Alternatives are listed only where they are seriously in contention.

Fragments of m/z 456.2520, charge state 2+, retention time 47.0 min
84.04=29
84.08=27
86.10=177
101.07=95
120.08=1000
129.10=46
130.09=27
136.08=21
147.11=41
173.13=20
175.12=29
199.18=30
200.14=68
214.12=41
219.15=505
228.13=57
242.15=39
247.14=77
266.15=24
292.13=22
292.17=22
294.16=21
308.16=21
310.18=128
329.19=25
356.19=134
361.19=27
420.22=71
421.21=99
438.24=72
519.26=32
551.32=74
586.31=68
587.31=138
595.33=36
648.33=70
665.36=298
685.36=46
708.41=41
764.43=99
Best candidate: FVNLQYK, almost certain, 99%
PTMs: none | Calculated mass: 910.4913 Da | Precursor mass error: -2.0 ppm | Cleavages seen: 6 of 6 | Measured neutral mass: 910.489 Da | Order not fixed by the main ion series: none
What each peak is: 120.08 -> immonium F | 219.15 -> a2 | 665.36 -> y5 | 86.10 -> immonium L/I | 356.19 -> int(NLQ) | 310.18 -> y2 | 764.43 -> y6 | 421.21 -> y3-NH3 | 101.07 -> immonium Q | 247.14 -> b2 | 551.32 -> y4 | 438.24 -> y3 | 420.22 -> y3-H2O | 648.33 -> y5-NH3 | 200.14 -> int(NL-CO) | 228.13 -> int(NL) | 129.10 -> y1-H2O | 147.11 -> y1 | 214.12 -> int(VN) | 242.15 -> int(LQ) | 519.26 -> int(NLQY) | 84.04 -> immonium Q-NH3 | 361.19 -> b3 | 130.09 -> y1-NH3 | 84.08 -> immonium K-NH3 | 292.17 -> y2-H2O | 292.13 -> int(QY) | 136.08 -> immonium Y

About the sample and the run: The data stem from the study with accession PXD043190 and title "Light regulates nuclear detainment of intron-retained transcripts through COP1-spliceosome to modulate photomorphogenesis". The sample was prepared from Arabidopsis thaliana. The sample: genotype: DCS3 overexpression (HA tag); treatment: immunoprecipitation bait DCS3 (HA tag). Digestion protease: trypsin. MS instrument: Orbitrap Fusion | fragmentation: HCD.